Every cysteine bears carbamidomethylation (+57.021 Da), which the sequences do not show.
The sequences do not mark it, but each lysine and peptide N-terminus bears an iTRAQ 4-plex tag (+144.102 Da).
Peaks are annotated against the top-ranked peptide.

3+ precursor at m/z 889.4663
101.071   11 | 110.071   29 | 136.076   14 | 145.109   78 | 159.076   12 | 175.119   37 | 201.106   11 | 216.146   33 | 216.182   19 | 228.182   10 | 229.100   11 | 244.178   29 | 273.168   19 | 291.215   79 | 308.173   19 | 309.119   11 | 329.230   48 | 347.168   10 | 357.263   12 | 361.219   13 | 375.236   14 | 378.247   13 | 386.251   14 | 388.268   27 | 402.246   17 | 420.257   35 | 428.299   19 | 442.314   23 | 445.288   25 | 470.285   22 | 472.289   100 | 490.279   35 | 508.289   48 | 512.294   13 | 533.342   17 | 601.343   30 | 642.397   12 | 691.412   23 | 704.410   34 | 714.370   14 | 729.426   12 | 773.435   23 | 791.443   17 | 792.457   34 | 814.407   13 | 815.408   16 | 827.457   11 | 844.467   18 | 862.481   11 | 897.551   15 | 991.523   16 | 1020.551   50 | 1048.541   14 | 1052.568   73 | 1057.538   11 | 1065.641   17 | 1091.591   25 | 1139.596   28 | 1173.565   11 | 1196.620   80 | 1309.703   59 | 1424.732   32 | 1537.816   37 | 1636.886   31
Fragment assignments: 101.07 Imm-Q, 136.08 Imm-Y, 145.11 whole tag, 291.22 y1, 308.17 b1, 402.25 y2-H2O, 420.26 y2, 490.28 b3-H2O, 508.29 b3, 533.34 y3, 691.41 y5, 704.41 b5, 773.44 b6-H2O, 791.44 b6, 792.46 y6, 844.47 b7-H2O, 862.48 b7, 991.52 b8, 1020.55 y8, 1048.54 b9, 1091.59 y9
Interpretation: YLSPVSAEGAQGGTIAPMTGTIEK (99%)
Mods: only the fixed ones
Elemental formula: C111[13C]6H192N28[15N]2O38S
Calculated mass: 2665.3877 Da
Intensity explained: 36%
Bond coverage: 14 of 23
Source protein: Methylcrotonoyl-CoA carboxylase subunit alpha, mitochondrial (Mccc1, Q99MR8)
Position in protein: 632-655
Protein's organism: Mus musculus
Measured neutral mass: 2665.377 Da

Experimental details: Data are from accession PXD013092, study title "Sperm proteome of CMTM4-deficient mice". This one is from Mus musculus. Conditions of this sample: material: sperm; itraq mix: Cmtm4 knockout and wild type. The peptides come from proteins digested with trypsin. The data come from Q Exactive.